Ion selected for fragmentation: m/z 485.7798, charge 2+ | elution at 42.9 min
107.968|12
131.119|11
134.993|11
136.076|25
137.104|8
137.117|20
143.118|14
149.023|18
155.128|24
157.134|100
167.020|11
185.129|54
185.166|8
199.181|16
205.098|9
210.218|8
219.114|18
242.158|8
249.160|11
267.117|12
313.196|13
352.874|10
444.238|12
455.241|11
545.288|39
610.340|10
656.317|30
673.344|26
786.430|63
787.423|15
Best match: ALLQTMASK(+8), probability 99%
Calculated monoisotopic mass: 969.5409 Da
Precursor mass error: +4.3 ppm
Cleavages seen: 7 of 8
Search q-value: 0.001
Protein match: HEAT repeat-containing protein 3 (HEATR3, Q7Z4Q2)
Taxon: Homo sapiens
Order not fixed by the main ion series: A1-L2
Peak annotations:
mz,ion
137.117,y1-H2O
155.128,y1
157.134,a2
185.129,b2
242.158,y2
313.196,y3
444.238,y4
545.288,y5
656.317,y6-NH3
673.344,y6
786.430,y7

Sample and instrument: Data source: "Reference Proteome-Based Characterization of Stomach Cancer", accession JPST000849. Sampled organism(s): Homo sapiens. Gastric cancer cell lysates mixed with a heavy SILAC-labelled reference proteome, digested, peptides fractionated, and fractions analysed by LC-MS/MS on a Q Exactive. Digest: trypsin. Spectra were recorded on Q Exactive using HCD fragmentation.